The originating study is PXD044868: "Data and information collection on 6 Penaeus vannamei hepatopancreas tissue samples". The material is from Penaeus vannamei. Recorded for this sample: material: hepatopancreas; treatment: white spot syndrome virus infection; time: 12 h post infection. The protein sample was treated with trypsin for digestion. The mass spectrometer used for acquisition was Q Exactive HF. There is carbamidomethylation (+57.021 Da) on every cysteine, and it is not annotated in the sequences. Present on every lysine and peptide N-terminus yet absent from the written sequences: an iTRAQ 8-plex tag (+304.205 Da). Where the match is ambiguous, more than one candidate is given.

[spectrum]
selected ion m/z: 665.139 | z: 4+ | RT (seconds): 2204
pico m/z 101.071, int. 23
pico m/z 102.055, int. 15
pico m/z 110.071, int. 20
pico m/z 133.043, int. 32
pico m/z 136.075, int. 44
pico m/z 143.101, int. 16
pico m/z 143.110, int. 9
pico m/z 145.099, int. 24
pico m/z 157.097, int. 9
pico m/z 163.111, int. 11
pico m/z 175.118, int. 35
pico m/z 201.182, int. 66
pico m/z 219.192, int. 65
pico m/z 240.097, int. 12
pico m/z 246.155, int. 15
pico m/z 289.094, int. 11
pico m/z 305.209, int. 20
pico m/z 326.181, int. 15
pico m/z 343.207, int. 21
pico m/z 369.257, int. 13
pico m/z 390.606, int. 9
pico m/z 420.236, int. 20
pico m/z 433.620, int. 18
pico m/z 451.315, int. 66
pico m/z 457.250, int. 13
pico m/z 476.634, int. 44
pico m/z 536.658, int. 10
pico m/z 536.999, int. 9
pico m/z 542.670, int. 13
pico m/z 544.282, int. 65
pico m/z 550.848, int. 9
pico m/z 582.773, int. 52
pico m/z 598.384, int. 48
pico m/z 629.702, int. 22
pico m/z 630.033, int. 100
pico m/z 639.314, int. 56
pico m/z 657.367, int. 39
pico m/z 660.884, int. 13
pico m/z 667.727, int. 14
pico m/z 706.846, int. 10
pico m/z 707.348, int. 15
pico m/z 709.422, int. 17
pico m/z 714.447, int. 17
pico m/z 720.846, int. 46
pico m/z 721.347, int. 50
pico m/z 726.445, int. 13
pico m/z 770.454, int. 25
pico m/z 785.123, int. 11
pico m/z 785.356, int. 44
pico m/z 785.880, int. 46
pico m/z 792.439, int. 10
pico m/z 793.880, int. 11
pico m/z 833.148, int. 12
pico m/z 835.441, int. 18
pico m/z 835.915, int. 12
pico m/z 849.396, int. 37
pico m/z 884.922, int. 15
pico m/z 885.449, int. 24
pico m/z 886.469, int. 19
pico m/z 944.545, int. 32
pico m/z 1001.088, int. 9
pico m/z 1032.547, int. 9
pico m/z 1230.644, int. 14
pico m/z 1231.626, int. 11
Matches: {"KKEEPTFDLLSNPAR": "99%"}
Elemental formula: C98[13C]21H197N30[15N]3O34; Share of listed intensity explained: 35%; Bond coverage: 12 of 14; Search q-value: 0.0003; Neutral mass: 2656.527 Da
Fragment ions:
630.033  b8+++
544.282  y5+
476.634  b4+++
657.367  y6+
175.118  y1+
944.545  b8++
770.454  y7+
343.207  y3+
305.209  whole tag
433.620  b3+++
714.447  b4++
326.181  y3-NH3+
102.055  imm(E)
246.155  y2+
1230.644  y11+
667.727  b9+++
457.250  y4+
369.257  b1++
660.884  parent-NH3++++
542.670  b6+++
390.606  b2+++
1032.547  y9+
1001.088  b9++